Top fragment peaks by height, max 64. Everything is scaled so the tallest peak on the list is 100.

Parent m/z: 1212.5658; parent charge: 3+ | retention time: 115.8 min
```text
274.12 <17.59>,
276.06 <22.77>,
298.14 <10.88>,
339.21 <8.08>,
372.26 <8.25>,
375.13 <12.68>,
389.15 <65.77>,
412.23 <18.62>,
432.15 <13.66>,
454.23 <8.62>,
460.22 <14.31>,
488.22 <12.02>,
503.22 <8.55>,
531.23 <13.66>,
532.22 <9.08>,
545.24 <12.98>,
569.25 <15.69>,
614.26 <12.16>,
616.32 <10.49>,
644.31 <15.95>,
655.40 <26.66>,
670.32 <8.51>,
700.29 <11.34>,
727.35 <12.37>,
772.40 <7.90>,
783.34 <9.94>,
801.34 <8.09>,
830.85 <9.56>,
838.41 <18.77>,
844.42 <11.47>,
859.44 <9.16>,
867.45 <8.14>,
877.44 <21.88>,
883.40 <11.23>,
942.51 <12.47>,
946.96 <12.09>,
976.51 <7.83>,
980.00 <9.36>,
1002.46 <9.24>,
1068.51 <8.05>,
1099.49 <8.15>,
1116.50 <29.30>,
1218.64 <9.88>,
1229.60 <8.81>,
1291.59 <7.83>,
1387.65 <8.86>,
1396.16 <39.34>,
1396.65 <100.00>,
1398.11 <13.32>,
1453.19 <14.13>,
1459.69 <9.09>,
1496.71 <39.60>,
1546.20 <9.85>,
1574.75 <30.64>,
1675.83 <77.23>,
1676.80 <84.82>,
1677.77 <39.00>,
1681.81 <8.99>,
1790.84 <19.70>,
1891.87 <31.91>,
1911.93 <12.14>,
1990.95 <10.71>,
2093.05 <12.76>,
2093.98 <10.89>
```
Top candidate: IC[Carbamidomethyl]DVGVSLPLDEN[Deamidated]MTVTDPEAC[Carbamidomethyl]YIGTEPWKPK
Certainty: good, 90%
Not ruled out: none close
Elemental formula: C159H247N37O54S3
Explained intensity: 55%
Backbone bonds with an ion: 16 of 31
Precursor neutral mass: 3634.676 Da
Identified fragments: 274.12 b2, 276.06 internal C[Carbamidomethyl]D, 298.14 internal PEA, 372.26 y3, 375.13 internal C[Carbamidomethyl]DV, 389.15 b3, 412.23 internal PWK, 432.15 internal C[Carbamidomethyl]DVG, 460.22 a4, 488.22 b4, 545.24 b5, 644.31 b6, 655.40 y5, 838.41 y14^2, 844.42 b8, 942.51 y8, 1218.64 y10, 1291.59 y22^2, 1387.65 y24-H2O^2, 1396.65 y24^2, 1453.19 y25^2, 1496.71 y26^2, 1574.75 y28^2, 1675.83 y14, 1681.81 y30^2, 1790.84 y15, 1891.87 y16, 1990.95 y17

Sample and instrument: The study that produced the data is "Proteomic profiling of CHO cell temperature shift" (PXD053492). Sample from Cricetulus griseus. The sample: strain: CHO-K1 (monoclonal antibody producing); material: cells; medium: SFM-II; treatment: temperature shift to 31 °C. Proteins were proteolysed with trypsin. Spectra from Orbitrap Eclipse, fragmentation method HCD.